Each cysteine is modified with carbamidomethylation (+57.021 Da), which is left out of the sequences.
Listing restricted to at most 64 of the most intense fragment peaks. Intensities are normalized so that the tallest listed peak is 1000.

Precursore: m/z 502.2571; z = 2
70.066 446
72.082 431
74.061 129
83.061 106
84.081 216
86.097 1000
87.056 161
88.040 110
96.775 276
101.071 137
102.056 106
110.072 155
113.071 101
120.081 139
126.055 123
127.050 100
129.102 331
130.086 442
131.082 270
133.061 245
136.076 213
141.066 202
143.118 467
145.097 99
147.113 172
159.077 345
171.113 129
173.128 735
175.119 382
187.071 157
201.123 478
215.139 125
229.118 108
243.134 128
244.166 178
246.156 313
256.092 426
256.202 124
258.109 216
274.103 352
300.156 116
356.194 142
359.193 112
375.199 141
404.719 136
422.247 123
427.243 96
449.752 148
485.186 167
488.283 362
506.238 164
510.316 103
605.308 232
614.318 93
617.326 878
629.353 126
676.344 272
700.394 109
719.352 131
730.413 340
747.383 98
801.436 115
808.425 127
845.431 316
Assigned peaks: 175.119: y1 +R; 246.156: y2 +A; 375.199: y3 +E; 488.283: y4 +I; 617.326: y5 +E; 730.413: y6 +I; 845.431: y7 +D; 159.077: b2 +AS; 274.103: b3 +D; 141.066: b2-H2O; 256.092: b3-H2O; 131.082: a2; 86.097: immonium L/I; 88.040: immonium D; 102.056: immonium E
Best candidate: ASDIEIEAR [very high, 99%]
Molecular formula: C41H70N12O17
Calculated mass: 1002.4982 Da
Precursor error: +1.5 ppm
Intensity explained: 37%
Bonds covered: 7 of 8
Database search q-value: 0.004
Precursor neutral mass: 1002.500 Da
Order not fixed by the main ion series: A1-S2

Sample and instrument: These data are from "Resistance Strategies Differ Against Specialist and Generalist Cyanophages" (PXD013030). Sample details: organism: Synechococcus; treatment: cyanophage infection. The proteins underwent trypsin digestion. Run on Q Exactive, fragmented with HCD.